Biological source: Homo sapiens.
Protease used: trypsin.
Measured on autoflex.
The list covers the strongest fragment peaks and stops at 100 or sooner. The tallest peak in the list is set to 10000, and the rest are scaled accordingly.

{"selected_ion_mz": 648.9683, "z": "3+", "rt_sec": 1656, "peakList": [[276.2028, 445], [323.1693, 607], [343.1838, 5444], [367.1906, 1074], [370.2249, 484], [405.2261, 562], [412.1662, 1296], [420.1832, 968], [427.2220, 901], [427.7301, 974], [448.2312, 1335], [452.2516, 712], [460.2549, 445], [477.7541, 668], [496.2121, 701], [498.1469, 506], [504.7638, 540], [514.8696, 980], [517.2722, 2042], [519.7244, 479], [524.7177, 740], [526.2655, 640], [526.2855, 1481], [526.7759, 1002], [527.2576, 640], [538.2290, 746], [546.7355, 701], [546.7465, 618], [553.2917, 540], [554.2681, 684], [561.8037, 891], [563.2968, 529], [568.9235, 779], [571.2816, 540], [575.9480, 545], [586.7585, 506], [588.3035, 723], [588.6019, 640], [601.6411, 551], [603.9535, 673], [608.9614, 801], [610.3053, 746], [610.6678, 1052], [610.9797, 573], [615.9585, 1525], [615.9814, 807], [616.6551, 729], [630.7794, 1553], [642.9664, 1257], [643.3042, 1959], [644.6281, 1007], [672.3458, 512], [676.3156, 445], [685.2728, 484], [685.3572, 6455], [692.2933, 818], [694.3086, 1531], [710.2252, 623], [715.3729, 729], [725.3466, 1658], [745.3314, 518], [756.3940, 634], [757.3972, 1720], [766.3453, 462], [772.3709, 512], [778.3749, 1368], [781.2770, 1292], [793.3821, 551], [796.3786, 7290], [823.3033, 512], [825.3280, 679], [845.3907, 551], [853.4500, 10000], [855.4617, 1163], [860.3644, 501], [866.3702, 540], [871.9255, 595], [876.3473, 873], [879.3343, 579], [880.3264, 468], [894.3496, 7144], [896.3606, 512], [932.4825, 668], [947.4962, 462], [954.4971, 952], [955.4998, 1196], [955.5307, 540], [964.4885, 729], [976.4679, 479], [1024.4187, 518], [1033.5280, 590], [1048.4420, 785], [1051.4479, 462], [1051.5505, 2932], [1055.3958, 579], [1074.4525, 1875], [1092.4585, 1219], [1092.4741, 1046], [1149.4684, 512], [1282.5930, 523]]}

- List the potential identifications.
  SDKS(ph)PDLAPTPAPQSTPR, probability 90% or S(ph)DKSPDLAPTPAPQSTPR, probability 10%

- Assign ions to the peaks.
    343.18 y6 2+
  412.17 b7 2+
  427.22 y8 2+
  460.25 y4
  477.75 y9 2+
  496.21 b9 2+
  517.27 y10-H2O 2+
  526.29 y10 2+
  538.23 b10-NH3 2+
  546.74 b10 2+
  553.29 y11-NH3 2+
  561.80 y11 2+
  571.28 y5-NH3
  586.76 b11-NH3 2+
  588.30 y5
  630.78 b12 2+
  642.97 prec-H2O 3+
  643.30 prec-NH3 3+
  685.36 y6
  710.23 b6
  715.37 y14-H2O 2+
  725.35 b7-H3PO4
  756.39 y7
  796.38 b8-H3PO4
  853.45 y8
  871.93 y16 2+
  876.35 b8-H2O
  894.35 b8
  954.50 y9
  1033.53 y10-H2O
  1051.55 y10
  1074.45 b10-H2O
  1092.46 b10

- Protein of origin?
  Eukaryotic translation initiation factor 2A (EIF2A, Q9BY44), residues 503 to 520.

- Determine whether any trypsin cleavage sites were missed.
  The count is 1, after K3.

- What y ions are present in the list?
  y4, y5, y6, y7, y8, y9, y10, y11 and y16.

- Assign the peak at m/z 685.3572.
  Identity of m/z 685.3572: y6 - the last 6 residues (PQSTPR), charge 1+.